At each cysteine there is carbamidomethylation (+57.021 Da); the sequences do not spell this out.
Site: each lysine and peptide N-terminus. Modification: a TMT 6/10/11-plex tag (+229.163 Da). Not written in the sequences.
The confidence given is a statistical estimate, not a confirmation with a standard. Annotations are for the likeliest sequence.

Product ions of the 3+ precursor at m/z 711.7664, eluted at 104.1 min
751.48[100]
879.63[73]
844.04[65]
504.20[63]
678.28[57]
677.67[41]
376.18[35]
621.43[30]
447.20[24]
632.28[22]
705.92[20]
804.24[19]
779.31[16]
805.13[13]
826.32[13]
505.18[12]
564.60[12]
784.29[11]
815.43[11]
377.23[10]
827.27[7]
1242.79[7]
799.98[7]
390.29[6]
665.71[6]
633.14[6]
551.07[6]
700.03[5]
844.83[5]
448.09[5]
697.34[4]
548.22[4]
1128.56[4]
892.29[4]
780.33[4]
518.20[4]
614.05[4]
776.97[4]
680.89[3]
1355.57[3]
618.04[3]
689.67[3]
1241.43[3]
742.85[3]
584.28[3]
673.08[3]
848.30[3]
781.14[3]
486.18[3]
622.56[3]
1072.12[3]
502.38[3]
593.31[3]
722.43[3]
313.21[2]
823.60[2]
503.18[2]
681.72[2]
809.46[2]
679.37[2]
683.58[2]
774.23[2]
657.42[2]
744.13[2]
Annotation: 376.18 is y1; 447.20 is y2; 448.09 is y2 13C; 486.18 is y3-H2O; 504.20 is y3; 505.18 is y3 13C; 564.60 is b9^2; 621.43 is b10^2; 632.28 is y4; 633.14 is y4 13C; 678.28 is b11^2; 705.92 is parent-H2O^3; 751.48 is b12^2; 779.31 is y5; 780.33 is y5 13C; 799.98 is y13^2; 804.24 is b6; 815.43 is b13^2; 844.04 is b14^2; 879.63 is b15^2; 1128.56 is b9
Ranked matches:
1. FGTVAVPNILLFQGAK (99%)
Mods: only the fixed ones; Precursor mass error: +0.5 ppm; Intensity explained: 73%; Bonds covered: 9 of 15; Measured neutral mass: 2132.277 Da

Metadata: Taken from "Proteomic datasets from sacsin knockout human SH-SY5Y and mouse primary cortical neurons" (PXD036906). Sample: Mus musculus. Proteins were subjected to digestion with trypsin. Dissociation method: CID. Fragment masses are of low resolution, good to about 0.5 m/z.